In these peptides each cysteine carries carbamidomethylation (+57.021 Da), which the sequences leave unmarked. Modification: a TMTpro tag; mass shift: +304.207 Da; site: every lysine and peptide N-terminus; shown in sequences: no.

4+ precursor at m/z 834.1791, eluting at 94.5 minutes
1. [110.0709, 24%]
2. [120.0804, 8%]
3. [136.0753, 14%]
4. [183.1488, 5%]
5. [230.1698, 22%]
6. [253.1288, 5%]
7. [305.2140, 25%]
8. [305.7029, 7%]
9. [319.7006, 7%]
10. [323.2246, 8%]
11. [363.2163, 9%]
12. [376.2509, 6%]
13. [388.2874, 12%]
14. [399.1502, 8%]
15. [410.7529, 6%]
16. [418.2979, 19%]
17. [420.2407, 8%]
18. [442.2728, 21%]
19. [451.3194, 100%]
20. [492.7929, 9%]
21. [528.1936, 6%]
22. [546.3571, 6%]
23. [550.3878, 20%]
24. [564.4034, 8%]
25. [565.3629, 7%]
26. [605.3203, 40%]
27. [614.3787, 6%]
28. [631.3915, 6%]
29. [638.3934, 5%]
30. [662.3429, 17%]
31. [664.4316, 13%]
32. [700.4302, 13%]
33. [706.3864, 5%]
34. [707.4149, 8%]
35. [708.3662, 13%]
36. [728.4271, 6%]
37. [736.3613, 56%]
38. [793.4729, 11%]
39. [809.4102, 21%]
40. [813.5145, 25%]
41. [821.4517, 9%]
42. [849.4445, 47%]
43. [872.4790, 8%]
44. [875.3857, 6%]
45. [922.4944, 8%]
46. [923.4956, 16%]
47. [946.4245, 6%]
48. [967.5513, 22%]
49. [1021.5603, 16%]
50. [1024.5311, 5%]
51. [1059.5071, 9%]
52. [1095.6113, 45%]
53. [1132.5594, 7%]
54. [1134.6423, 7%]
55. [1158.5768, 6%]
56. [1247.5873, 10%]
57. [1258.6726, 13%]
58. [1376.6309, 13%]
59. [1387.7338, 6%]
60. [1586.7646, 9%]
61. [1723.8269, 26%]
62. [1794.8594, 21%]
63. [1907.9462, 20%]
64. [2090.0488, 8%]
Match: DGQMLPGEDEPLHALVTANTM(ox)ENVK (0.99)
Modifications: oxidation on M21
Precursor mass error: -0.1 ppm
Bond coverage: 15 of 24
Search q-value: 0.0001
Protein match: Splicing factor 1 (Sf1, Q64213)
Location: 192-216
Species: Mus musculus
Precursor neutral mass: 3332.687 Da
Order not shown by the fragments: G2-Q3, P6-E8, P11-L12, V16-M21
Labelled peaks: 451.3194 y1; 550.3878 y2; 664.4316 y3; 793.4729 y4; 420.2407 b1; 605.3203 b3; 736.3613 b4; 849.4445 b5; 1132.5594 b8; 1247.5873 b9; 1376.6309 b10; 1586.7646 b12; 1723.8269 b13; 1794.8594 b14; 1907.9462 b15; 922.4944 y5-H2O; 1024.5311 y6-NH3; 2090.0488 b17-H2O; 708.3662 a4; 821.4517 a5; 399.1502 int PGED; 528.1936 int PGEDE; 631.3915 int PLHALV; 110.0709 immonium H; 305.2140 whole tag
Likely also present: HPVSLEQYLMEGSYNK, 3+, precursor 835.11. Ions: 565.3629 y2; 638.3934 b3; 728.4271 y3; 872.4790 y5; 967.5513 b6; 1095.6113 b7; 1258.6726 b8

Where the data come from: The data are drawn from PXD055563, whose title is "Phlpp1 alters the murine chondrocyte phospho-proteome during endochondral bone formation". Sample from Mus musculus. Conditions of this sample: material: chondrocytes; extract: total protein (unenriched); fraction: 07. Proteolysis was carried out with trypsin. Mass spectrometer used: Orbitrap Fusion Lumos.